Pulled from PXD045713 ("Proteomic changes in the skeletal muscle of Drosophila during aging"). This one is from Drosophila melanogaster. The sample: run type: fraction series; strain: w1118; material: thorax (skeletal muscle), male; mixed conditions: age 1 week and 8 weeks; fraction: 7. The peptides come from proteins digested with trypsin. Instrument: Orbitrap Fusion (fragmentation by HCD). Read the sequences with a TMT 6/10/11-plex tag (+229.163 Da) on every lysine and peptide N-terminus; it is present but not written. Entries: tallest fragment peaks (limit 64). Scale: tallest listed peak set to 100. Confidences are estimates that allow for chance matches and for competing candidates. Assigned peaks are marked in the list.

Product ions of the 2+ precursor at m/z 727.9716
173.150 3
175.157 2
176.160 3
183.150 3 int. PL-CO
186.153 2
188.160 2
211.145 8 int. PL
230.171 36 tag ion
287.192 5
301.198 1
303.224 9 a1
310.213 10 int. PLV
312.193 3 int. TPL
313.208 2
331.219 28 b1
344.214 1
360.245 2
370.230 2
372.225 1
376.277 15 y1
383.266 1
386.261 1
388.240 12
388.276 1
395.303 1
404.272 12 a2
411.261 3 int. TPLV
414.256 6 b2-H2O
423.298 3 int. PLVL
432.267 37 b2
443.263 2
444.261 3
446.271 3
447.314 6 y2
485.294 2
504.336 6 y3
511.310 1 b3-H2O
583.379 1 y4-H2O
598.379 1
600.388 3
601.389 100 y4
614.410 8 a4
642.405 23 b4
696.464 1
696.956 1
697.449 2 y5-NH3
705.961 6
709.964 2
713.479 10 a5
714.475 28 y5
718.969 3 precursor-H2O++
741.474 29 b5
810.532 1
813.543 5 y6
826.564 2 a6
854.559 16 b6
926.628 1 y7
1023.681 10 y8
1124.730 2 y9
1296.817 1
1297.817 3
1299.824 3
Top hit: TTPLVLPGAK, 99%
Modified residues: only the fixed ones | Molecular formula: C62[13C]8H121N13[15N]2O17 | Theoretical neutral mass: 1453.9274 Da | Share of listed intensity explained: 85% | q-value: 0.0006 | Stretches of unproven order: none